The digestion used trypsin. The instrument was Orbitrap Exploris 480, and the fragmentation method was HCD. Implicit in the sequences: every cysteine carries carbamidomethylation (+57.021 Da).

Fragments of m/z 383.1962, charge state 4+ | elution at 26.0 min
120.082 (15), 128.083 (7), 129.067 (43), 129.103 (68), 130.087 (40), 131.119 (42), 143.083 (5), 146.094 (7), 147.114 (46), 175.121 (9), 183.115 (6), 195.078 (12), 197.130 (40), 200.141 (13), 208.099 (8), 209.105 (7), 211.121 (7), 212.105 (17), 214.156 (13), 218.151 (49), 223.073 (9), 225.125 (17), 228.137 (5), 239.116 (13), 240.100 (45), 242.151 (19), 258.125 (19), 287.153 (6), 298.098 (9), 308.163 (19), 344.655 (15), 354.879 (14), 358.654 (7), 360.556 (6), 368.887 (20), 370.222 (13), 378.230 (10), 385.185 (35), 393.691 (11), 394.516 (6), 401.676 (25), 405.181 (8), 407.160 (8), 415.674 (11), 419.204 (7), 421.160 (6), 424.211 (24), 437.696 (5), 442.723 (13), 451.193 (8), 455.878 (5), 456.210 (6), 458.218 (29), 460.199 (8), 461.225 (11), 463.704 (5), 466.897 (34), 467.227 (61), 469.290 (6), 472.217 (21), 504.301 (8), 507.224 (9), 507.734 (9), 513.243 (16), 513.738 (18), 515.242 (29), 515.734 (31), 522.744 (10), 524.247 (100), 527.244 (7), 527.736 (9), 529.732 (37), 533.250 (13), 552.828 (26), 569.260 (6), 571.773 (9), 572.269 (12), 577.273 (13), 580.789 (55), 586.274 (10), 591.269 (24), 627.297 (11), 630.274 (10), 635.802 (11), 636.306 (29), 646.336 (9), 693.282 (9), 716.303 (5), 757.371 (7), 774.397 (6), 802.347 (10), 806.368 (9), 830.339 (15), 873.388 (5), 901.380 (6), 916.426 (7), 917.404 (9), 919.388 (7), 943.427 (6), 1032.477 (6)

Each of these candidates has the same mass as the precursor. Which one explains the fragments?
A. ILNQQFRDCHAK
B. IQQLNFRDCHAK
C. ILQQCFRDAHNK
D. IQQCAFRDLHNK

IQQLNFRDCHAK, labeled B. Count of matched b and y ions: 7 for A, 10 for B, 2 for C and 3 for D.

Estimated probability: 99%
Labelled peaks:
- 147.114: y1
- 218.151: y2
- 515.242: y4
- 258.125: y4++
- 630.274: y5
- 393.691: y6++
- 467.227: y7++
- 524.247: y8++
- 580.789: y9++
- 242.151: b2
- 129.103: y1-H2O
- 130.087: y1-NH3
- 200.141: y2-H2O
- 458.218: y7-H2O++
- 515.734: y8-NH3++
- 636.306: y10-NH3++
- 225.125: b2-NH3
- 214.156: a2
- 419.204: internal FRD
- 533.250: internal NFRD
- 120.082: imm F